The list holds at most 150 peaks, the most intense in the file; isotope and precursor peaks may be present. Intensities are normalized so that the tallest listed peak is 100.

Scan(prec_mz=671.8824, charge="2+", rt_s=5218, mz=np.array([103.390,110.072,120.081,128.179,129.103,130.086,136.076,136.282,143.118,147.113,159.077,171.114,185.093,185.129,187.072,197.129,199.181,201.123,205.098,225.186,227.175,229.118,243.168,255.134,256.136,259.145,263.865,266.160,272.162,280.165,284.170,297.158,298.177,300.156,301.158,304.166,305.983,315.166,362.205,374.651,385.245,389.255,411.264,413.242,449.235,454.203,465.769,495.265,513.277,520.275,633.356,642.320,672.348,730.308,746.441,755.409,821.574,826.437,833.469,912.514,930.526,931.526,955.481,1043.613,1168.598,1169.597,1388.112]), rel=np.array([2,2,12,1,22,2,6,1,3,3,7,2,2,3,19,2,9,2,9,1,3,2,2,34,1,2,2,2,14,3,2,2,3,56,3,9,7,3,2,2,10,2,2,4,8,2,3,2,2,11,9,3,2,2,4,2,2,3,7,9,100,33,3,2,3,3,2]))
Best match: N(+0.98)ALIPSIIASGSAK, 0.98
Molecular formula: C59H103N15O20
Calculated monoisotopic mass: 1341.7504 Da
Intensity explained: 71%
Backbone bonds with an ion: 10 of 13
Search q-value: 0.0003
Species: Clostridioides difficile
Precursor neutral mass: 1341.750 Da
Peak assignments: 930.526 [y10], 300.156 [b3], 931.526 [y10 M+1], 129.103 [y1-H2O], 187.072 [b2], 272.162 [a3], 520.275 [y6], 385.245 [a4], 199.181 [int LI-CO], 912.514 [y10-H2O], 633.356 [y7], 449.235 [y5], 833.469 [y9], 159.077 [a2], 413.242 [b4], 746.441 [y8], 147.113 [y1], 280.165 [int IPS-H2O], 227.175 [int LI], 301.158 [b3 M+1], 465.769 [y10++], 185.129 [int AL], 298.177 [int IPS], 1043.613 [y11], 411.264 [int LIPS], 201.123 [y2-NH3], 362.205 [y4], 185.093 [int PS], 130.086 [y1-NH3]

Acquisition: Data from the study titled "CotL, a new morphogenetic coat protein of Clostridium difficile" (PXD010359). This one is from Clostridioides difficile 630. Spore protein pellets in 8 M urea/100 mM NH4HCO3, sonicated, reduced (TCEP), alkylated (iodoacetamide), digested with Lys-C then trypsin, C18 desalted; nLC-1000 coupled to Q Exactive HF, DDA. Sample conditions: strain: 630; material: spores; extract: total spore proteins, urea 8 M. The peptides result from digestion with trypsin. Instrument used: Q Exactive HF. Fragmentation used: HCD.